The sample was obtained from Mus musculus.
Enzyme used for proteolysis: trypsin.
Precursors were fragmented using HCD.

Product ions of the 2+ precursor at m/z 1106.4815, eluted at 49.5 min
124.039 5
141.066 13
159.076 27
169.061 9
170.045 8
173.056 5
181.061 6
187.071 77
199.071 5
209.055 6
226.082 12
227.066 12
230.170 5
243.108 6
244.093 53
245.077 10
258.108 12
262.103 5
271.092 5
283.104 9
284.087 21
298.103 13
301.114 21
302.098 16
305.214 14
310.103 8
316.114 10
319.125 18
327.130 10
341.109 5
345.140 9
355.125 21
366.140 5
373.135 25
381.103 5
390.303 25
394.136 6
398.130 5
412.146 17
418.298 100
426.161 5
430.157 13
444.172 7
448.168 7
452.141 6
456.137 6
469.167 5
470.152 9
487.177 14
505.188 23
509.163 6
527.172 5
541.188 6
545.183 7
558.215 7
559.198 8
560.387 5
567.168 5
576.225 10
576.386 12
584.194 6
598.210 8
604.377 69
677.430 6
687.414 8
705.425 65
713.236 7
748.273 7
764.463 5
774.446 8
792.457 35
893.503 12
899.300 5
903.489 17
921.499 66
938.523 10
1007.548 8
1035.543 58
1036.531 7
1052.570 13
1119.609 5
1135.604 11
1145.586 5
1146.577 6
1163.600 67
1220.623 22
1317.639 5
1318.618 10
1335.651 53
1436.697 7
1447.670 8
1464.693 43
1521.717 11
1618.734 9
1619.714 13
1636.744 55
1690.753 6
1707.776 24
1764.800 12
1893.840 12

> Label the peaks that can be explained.
y2 262.103
y3 319.125
y4 448.168
y5 505.188
y6 576.225
y8 748.273
b1 418.298
b2 604.377
b3 705.425
b4 792.457
b5 921.499
b6 1035.543
b7 1163.600
b8 1220.623
b9 1335.651
b10 1464.693
b11 1521.717
b12 1636.744
b13 1707.776
b14 1764.800
b15 1893.840
y2-H2O 244.093
y2-NH3 245.077
y3-H2O 301.114
y3-NH3 302.098
y4-H2O 430.157
y5-H2O 487.177
y6-H2O 558.215
y6-NH3 559.198
b3-H2O 687.414
b4-H2O 774.446
b5-H2O 903.489
b7-H2O 1145.586
b7-NH3 1146.577
b9-H2O 1317.639
b9-NH3 1318.618
b10-NH3 1447.670
b12-H2O 1618.734
b12-NH3 1619.714
b13-NH3 1690.753
a1 390.303
a2 576.386
a3 677.430
a4 764.463
a5 893.503
a6 1007.548
a7 1135.604
a10 1436.697
int EG-CO 159.076
int EG-H2O 169.061
int GD 173.056
int EG 187.071
int NQ 243.108
int AGE 258.108
int EGE-H2O 298.103
int EGE 316.114
int EGDA 373.135
whole tag 305.214

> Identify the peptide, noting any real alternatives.
[TMTpro]-LWTSENQGDEGDAGEGEN [near certain]